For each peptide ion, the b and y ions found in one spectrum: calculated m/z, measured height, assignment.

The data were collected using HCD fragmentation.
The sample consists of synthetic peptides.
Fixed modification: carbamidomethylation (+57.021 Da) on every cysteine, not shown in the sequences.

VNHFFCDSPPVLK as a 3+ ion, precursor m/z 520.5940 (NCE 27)
147.113  107 "y1" | 249.627  9 "b4++"
260.197  107 "y2" | 277.189  345 "y5++"
320.705  43 "y6++" | 323.161  34 "b5++"
351.178  103 "b3" | 359.265  14 "y3"
403.176  67 "b6++" | 456.318  361 "y4"
458.234  98 "y8++" | 460.690  198 "b7++"
498.246  171 "b4" | 504.206  113 "b8++"
552.732  20 "b9++" | 553.371  1000 "y5"
601.258  53 "b10++" | 640.403  390 "y6"
645.314  322 "b5" | 650.793  16 "b11++"
673.832  14 "y11++" | 730.853  115 "y12++"
755.430  407 "y7" | 805.345  53 "b6"
915.460  81 "y8" | 920.372  156 "b7"
1007.404  91 "b8" | 1209.597  15 "y10"
1300.578  14 "b11"

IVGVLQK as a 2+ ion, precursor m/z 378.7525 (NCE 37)
147.113  573 "y1" | 213.160  423 "b2"
270.181  939 "b3" | 275.171  849 "y2"
369.250  155 "b4" | 388.255  1000 "y3"
487.324  141 "y4" | 544.345  982 "y5"
643.414  370 "y6"

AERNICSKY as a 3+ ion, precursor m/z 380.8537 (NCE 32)
182.081  194 "y1" | 199.108  39 "y3++"
201.087  57 "b2" | 236.119  47 "b4++"
279.123  31 "y4++" | 310.176  309 "y2"
357.188  394 "b3" | 397.208  182 "y3"
470.737  72 "y7++" | 471.231  1000 "b4"
535.258  62 "y8++" | 557.239  305 "y4"
584.315  159 "b5"

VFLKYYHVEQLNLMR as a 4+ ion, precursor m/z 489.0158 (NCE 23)
175.119  115 "y1" | 210.125  21 "y3++"
247.144  79 "b2" | 267.147  31 "y4++"
306.159  297 "y2" | 360.228  18 "b3"
393.878  9 "b9+++" | 419.243  452 "y3"
436.564  55 "b10+++" | 476.258  40 "b7++"
512.273  13 "b12+++" | 525.792  20 "b8++"
533.286  349 "y4" | 569.640  17 "y13+++"
570.303  12 "y9++" | 590.313  162 "b9++"
654.343  1000 "b10++" | 710.885  188 "b11++"
767.906  146 "b12++"

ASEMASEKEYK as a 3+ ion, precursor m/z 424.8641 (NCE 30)
147.113  341 "y1" | 159.076  417 "b2"
288.119  54 "b3" | 310.176  609 "y2"
392.198  225 "y6++" | 419.159  75 "b4"
427.716  334 "y7++" | 439.219  171 "y3"
493.237  609 "y8++" | 557.758  202 "y9++"
567.314  250 "y4" | 601.274  422 "y10++"
696.356  181 "y5" | 783.388  778 "y6"
854.425  1000 "y7" | 985.466  464 "y8"

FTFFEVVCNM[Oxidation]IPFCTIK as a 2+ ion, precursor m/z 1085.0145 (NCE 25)
147.113  37 "y1" | 249.123  30 "b2"
260.197  41 "y2" | 361.245  92 "y3"
396.192  54 "b3" | 521.275  86 "y4"
543.260  36 "b4" | 650.298  8 "y10++"
668.344  36 "y5" | 672.303  112 "b5"
699.833  7 "y11++" | 749.367  21 "y12++"
765.396  1000 "y6" | 771.371  165 "b6"
813.888  9 "y13++" | 870.440  89 "b7"
878.480  109 "y7" | 887.422  29 "y14++"
960.956  10 "y15++" | 1025.516  68 "y8"
1030.470  31 "b8" | 1139.559  151 "y9"
1144.513  19 "b9" | 1291.549  110 "b10"
1299.589  441 "y10" | 1398.658  387 "y11"
1404.633  104 "b11" | 1497.726  154 "y12"
1626.769  85 "y13" | 1773.837  19 "y14"